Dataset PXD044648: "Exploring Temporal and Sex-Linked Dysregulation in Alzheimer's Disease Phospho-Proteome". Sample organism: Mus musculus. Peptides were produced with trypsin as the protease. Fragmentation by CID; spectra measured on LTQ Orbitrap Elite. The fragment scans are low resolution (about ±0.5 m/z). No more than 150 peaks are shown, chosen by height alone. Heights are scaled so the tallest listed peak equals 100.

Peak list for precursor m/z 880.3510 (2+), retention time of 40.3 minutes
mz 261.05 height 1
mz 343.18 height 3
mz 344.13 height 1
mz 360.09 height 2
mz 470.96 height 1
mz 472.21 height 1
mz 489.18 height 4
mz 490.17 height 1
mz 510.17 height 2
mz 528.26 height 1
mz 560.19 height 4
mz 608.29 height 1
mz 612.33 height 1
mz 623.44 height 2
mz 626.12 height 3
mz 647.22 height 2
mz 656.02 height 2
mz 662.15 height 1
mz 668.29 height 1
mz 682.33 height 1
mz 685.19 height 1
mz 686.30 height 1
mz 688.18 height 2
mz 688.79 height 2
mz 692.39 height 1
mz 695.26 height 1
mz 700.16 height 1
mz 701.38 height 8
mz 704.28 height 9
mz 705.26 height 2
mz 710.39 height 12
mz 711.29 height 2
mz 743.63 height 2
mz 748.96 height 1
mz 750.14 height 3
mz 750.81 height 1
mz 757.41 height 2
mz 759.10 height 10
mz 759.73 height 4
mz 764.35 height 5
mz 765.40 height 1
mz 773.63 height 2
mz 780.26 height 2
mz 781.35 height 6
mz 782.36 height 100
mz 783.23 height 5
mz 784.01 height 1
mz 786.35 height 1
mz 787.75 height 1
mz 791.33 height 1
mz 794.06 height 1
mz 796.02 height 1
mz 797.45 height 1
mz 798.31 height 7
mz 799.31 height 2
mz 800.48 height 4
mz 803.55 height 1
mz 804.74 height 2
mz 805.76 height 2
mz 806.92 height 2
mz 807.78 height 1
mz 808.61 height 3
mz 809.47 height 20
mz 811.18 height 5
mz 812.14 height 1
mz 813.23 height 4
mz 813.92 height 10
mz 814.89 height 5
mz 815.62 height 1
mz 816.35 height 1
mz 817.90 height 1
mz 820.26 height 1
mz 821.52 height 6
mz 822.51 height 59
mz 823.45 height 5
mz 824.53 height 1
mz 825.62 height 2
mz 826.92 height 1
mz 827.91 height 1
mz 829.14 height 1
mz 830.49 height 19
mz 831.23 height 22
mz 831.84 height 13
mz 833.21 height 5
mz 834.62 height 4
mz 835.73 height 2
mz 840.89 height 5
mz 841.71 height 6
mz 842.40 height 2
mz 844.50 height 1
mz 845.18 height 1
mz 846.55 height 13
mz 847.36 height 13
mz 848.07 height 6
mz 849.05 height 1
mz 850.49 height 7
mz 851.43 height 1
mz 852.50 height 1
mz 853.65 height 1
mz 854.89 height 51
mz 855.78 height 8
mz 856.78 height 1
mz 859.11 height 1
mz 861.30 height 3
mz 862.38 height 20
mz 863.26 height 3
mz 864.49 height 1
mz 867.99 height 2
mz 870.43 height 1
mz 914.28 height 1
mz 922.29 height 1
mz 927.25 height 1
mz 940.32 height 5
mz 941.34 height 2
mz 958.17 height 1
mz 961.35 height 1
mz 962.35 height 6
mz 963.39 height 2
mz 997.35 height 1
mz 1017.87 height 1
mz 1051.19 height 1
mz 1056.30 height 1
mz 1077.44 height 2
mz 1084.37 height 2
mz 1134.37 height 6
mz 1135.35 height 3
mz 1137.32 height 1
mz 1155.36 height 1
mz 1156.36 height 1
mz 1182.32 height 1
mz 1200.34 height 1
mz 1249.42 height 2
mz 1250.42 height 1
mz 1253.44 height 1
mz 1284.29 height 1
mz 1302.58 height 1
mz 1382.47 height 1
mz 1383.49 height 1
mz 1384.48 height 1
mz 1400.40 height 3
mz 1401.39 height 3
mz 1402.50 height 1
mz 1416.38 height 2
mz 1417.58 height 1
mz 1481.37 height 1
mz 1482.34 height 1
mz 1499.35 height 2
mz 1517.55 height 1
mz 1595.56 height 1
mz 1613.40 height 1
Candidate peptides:
* LETS[Phospho]DGDEEGSAEVNK | moderate, 80%
* LET[Phospho]SDGDEEGSAEVNK | very low, 20%
The peaks do not settle the modification site.
Protein's organism: Mus musculus
Neutral mass: 1758.687 Da
Ions assigned under the best match: [(343.18, "y3-NH3+"), (360.09, "y3+"), (489.18, "y4+"), (490.17, "y4+ iso1"), (560.19, "y5+"), (626.12, "b5+"), (647.22, "y6+"), (704.28, "y7+"), (705.26, "y7+ iso1"), (710.39, "y14-H3PO4++"), (759.10, "y14++"), (798.31, "b7+"), (799.31, "b7+ iso1"), (831.23, "precursor-H3PO4++"), (833.21, "y8+"), (962.35, "y9+"), (963.39, "y9+ iso1"), (1134.37, "y11+"), (1135.35, "y11+ iso1"), (1249.42, "y12+"), (1250.42, "y12+ iso1"), (1400.40, "b13+")]